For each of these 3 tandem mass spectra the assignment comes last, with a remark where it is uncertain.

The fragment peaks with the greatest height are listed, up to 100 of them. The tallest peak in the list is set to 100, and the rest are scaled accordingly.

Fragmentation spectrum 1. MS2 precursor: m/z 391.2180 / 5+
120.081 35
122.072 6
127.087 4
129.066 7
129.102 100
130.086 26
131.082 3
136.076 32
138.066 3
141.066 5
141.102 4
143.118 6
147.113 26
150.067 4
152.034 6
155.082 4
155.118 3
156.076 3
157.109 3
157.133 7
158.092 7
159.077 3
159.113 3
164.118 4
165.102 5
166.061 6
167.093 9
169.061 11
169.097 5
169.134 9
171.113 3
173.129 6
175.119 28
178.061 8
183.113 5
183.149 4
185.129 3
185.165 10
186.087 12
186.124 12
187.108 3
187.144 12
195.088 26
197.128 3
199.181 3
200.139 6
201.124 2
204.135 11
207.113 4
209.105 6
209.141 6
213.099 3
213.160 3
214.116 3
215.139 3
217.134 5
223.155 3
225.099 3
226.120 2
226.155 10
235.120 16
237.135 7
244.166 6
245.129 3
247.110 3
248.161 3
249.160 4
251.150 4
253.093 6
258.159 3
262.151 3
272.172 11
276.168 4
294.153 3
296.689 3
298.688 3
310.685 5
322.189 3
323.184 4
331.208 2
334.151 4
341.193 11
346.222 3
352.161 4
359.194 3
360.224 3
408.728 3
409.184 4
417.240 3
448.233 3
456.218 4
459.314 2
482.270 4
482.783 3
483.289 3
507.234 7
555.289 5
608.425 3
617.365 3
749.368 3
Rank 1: RTKPHVNVGTIGHVDHGK
Certainty: 90%
Intensity explained: 30%
Precursor neutral mass: 1951.054 Da
Peak identities: 129.102 -> y1-18 | 130.086 -> y1-17 | 147.113 -> y1 | 186.124 -> y2-18 | 187.108 -> y2-17 | 204.135 -> y2 | 258.159 -> b2 | 310.685 -> b5^2 | 323.184 -> y3-18 | 341.193 -> y3 | 408.728 -> b7-17^2 | 417.240 -> b7^2 | 456.218 -> y4 | 555.289 -> y5 | 749.368 -> y7

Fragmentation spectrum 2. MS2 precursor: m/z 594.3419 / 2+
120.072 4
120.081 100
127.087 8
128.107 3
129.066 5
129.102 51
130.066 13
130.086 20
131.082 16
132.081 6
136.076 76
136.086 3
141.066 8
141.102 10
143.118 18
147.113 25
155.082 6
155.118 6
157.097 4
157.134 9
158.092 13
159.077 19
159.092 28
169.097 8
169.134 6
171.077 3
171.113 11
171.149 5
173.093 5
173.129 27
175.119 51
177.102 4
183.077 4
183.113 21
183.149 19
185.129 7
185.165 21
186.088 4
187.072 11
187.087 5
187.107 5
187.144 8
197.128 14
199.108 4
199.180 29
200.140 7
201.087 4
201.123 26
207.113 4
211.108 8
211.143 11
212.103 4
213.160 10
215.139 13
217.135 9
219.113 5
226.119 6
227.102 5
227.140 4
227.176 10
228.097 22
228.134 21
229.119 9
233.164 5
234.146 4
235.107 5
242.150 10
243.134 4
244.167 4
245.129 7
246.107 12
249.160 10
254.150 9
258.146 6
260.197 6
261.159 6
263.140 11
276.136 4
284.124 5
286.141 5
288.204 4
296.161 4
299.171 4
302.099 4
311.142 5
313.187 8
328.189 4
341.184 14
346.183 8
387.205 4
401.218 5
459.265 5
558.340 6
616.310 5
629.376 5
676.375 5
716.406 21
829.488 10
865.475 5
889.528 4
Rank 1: SASLISAVLGNR
Certainty: 99%
Intensity explained: 18%
Precursor neutral mass: 1186.669 Da
Peak identities: 131.082 -> a2 | 141.066 -> b2-18 | 158.092 -> y1-17 | 159.077 -> b2 | 175.119 -> y1 | 228.097 -> b3-18 | 246.107 -> b3 | 341.184 -> b4-18 | 346.183 -> y3 | 459.265 -> y4 | 558.340 -> y5 | 629.376 -> y6 | 716.406 -> y7 | 829.488 -> y8

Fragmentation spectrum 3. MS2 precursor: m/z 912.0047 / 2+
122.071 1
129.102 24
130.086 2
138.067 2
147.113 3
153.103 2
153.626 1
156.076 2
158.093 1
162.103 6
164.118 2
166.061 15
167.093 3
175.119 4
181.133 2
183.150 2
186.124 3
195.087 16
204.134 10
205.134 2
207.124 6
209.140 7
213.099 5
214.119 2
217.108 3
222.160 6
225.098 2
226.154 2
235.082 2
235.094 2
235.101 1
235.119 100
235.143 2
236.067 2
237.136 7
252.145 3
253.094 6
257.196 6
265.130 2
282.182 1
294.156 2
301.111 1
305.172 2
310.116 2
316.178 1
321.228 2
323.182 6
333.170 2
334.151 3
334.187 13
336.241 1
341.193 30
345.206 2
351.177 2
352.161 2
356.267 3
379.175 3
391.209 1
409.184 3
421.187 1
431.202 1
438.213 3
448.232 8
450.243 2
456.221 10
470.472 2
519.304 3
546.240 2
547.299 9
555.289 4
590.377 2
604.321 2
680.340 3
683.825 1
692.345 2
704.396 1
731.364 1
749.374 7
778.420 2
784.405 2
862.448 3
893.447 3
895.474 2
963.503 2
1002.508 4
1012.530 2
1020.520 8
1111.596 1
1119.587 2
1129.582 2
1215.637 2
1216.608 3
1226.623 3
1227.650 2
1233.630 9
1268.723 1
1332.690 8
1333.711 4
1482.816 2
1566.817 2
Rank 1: unassigned
Precursor neutral mass: 1821.995 Da

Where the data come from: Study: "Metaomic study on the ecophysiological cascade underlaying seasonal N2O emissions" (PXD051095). Long-term metaproteomics, resolved with metagenomes, was combined with ex situ kinetic tests to study the ecophysiology of a nitrous oxide (N2O)-emitting wastewater treatment plant community across seasons. The aim was to find the environmental and operational triggers of nitrification imbalance that lead to N2O emissions. Runs are activated sludge biomass samples collected over time. Experimental condition: organism: wastewater treatment plant microbial community; extract: total protein, tryptic peptides. Digestion enzyme: trypsin. MS/MS on Q Exactive Plus, fragmentation by HCD.